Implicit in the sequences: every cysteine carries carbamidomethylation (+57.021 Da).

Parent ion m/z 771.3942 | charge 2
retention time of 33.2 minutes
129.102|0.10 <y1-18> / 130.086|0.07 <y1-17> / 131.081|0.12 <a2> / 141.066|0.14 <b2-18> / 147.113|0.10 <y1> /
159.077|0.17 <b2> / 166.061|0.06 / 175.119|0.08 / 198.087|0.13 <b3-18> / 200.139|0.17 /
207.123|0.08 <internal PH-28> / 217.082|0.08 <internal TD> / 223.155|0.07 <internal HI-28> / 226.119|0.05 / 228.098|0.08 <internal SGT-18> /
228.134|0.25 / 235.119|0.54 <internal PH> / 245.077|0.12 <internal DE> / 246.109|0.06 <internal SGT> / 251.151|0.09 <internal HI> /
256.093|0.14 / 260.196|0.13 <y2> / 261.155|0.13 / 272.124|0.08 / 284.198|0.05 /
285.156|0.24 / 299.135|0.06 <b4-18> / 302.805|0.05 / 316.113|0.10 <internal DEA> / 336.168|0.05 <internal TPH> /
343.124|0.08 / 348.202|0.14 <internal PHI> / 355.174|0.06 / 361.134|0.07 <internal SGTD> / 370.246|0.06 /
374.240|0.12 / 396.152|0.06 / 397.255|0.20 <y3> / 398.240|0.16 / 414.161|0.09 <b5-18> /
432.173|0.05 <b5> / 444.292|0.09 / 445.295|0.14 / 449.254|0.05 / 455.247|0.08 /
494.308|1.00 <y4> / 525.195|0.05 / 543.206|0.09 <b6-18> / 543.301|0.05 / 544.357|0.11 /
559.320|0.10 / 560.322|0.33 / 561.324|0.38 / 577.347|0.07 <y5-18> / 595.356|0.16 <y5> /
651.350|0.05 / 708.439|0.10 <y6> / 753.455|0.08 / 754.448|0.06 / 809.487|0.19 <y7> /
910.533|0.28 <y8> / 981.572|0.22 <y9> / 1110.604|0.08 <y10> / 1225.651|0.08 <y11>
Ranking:
1. ASGTDEATTLTPHIK (0.99)
PTMs: none
Elemental formula: C65H108N18O25
Mass error: +0.4 ppm
Explained intensity: 60%
Backbone bonds with an ion: 12 of 14
From protein: Large ribosomal subunit assembly factor BipA (typA, B4EZC1)
Protein positions: 548-562
Taxon: Proteus mirabilis
Measured neutral mass: 1540.774 Da
Stretches of unproven order: A1-S2, G3-T4

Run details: The study's record names Candida albicans and Proteus mirabilis HI4320. The sample: strain: HI4320; medium: KBM cell culture medium; treatment: none (unconditioned medium); time: 5 h. The sample was digested using trypsin. MS used: Q Exactive HF.